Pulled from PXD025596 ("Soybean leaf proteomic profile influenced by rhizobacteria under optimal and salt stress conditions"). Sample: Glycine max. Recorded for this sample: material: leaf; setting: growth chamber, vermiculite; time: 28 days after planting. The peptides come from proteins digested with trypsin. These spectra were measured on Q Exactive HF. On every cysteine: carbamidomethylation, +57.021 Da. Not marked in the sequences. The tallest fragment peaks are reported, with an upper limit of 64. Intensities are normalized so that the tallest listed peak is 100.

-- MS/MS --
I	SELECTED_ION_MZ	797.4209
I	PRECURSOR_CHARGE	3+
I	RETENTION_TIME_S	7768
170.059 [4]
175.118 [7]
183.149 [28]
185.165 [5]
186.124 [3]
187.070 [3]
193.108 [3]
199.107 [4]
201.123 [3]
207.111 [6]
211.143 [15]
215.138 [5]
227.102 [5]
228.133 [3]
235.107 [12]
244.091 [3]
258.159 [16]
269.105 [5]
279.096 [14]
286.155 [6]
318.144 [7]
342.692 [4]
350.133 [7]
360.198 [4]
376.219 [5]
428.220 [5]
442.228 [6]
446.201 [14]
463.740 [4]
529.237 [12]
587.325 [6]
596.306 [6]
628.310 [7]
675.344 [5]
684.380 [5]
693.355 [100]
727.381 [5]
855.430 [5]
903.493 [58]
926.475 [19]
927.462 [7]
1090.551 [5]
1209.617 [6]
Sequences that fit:
1. WVGGEVVQALAYDVPIPGYQTK: highly likely, 90%
Mods: none
Molecular formula: C112H168N26O32
Error: +3.8 ppm
Share of listed intensity explained: 79%
Cleavages seen: 10 of 21
Peak labels: 183.149 (int. PI-28), 187.070 (int. GE), 207.111 (int. AY-28), 211.143 (int. PI), 228.133 (int. VQ), 235.107 (int. AY), 244.091 (int. GGE), 258.159 (a2), 279.096 (int. YD), 286.155 (b2), 318.144 (int. PGY), 350.133 (int. AYD), 376.219 (y3), 446.201 (int. PGYQ), 529.237 (b5), 596.306 (y5), 628.310 (b6), 675.344 (y6-18), 693.355 (y6), 727.381 (b7), 855.430 (b8), 903.493 (y8), 926.475 (b9)